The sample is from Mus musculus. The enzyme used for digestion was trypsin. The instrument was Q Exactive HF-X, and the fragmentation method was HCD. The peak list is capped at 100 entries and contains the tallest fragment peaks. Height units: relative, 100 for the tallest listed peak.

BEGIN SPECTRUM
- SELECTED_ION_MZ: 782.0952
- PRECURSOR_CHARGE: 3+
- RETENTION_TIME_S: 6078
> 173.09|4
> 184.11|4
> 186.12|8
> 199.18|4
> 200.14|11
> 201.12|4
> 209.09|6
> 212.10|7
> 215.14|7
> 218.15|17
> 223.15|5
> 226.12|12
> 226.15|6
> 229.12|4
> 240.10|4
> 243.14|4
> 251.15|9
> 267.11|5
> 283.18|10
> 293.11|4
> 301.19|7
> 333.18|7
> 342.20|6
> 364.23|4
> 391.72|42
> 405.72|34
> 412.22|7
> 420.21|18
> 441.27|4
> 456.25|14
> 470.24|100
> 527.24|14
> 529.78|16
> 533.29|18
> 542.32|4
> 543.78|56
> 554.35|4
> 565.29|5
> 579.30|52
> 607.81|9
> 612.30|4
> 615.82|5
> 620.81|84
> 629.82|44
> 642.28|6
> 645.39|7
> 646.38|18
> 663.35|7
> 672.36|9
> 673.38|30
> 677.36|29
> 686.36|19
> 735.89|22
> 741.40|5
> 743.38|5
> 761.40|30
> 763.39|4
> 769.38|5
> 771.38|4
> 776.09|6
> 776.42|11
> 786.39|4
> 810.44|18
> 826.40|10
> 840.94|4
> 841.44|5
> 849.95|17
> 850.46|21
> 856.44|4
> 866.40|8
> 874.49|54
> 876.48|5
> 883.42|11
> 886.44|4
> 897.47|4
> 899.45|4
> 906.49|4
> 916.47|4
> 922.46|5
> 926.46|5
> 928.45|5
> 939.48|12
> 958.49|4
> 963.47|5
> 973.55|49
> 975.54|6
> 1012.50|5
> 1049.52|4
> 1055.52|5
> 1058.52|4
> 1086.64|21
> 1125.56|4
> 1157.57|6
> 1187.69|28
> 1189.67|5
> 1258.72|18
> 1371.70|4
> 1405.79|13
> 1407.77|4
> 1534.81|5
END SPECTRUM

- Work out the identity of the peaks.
  173.09 (AT internal) | 200.14 (y2-18) | 201.12 (y2-17) | 215.14 (TL internal) | 218.15 (y2) | 229.12 (ID internal) | 333.18 (y3) | 342.20 (IDI internal) | 405.72 (b7^2) | 420.21 (y4) | 441.27 (LVID internal) | 470.24 (b8^2) | 533.29 (y5) | 543.78 (b9^2) | 579.30 (b10^2) | 620.81 (b11-18^2) | 629.82 (b11^2) | 646.38 (y6) | 673.38 (b6) | 677.36 (b12-18^2) | 686.36 (b12^2) | 735.89 (b13^2) | 761.40 (y7) | 776.09 (precursor-18^3) | 776.42 (precursor-17^3) | 810.44 (b7) | 841.44 (b15-17^2) | 849.95 (b15^2) | 850.46 (b15^2 M+1) | 874.49 (y8) | 906.49 (b16^2) | 922.46 (b8-17) | 939.48 (b8) | 973.55 (y9) | 1086.64 (y10) | 1157.57 (b10) | 1187.69 (y11) | 1258.72 (y12) | 1405.79 (y13)

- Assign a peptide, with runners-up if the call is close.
    LARFNAHEFATLVIDILSDAK [high]

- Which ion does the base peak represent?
  The peak at m/z 470.24 comes from b8^2, that is, the first 8 residues (LARFNAHE), charge 2+.

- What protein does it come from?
  ARF GTPase-activating protein GIT2 (Git2, Q9JLQ2), residues 333 to 353.